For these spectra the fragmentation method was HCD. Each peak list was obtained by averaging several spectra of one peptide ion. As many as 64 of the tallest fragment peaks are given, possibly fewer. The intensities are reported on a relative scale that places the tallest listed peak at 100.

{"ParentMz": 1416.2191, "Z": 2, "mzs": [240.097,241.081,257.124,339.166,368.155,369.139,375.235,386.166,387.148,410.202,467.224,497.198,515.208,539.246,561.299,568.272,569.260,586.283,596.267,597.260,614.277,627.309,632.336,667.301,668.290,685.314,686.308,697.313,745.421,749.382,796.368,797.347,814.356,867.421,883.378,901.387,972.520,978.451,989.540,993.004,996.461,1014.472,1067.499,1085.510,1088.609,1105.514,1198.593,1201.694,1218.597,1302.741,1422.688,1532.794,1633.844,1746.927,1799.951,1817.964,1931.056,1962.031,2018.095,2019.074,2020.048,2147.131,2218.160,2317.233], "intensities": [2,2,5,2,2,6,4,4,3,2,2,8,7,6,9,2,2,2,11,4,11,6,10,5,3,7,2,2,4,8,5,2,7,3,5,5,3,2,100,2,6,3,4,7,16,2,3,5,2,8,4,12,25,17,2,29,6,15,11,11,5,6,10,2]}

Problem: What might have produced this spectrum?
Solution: EEQQVAESIALTDDTLVPFLAGETVR - near certain, 99%

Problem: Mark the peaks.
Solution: 241.081 = b2-H2O, 257.124 = int. QQ, 368.155 = int. EQQ-H2O, 369.139 = b3-H2O, 375.235 = y3, 386.166 = int. EQQ, 387.148 = b3, 497.198 = b4-H2O, 515.208 = b4, 561.299 = y5, 586.283 = a5, 596.267 = b5-H2O, 597.260 = b5-H2O iso1, 614.277 = b5, 632.336 = y6, 667.301 = b6-H2O, 668.290 = b6-NH3, 685.314 = b6, 686.308 = b6 iso1, 745.421 = y7, 814.356 = b7, 883.378 = b8-H2O, 901.387 = b8, 972.520 = y9-NH3, 989.540 = y9, 996.461 = b9-H2O, 1014.472 = b9, 1067.499 = b10-H2O, 1085.510 = b10, 1088.609 = y10, 1198.593 = b11, 1201.694 = y11, 1302.741 = y12, 1532.794 = y14, 1633.844 = y15, 1746.927 = y16, 1799.951 = y17-H2O, 1817.964 = y17, 1931.056 = y18, 2018.095 = y19, 2019.074 = y19 iso1, 2020.048 = y19 iso2, 2147.131 = y20, 2218.160 = y21, 2317.233 = y22

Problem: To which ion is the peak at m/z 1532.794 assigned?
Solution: That peak, m/z 1532.794, is y14: the last 14 residues (DDTLVPFLAGETVR), charge 1+.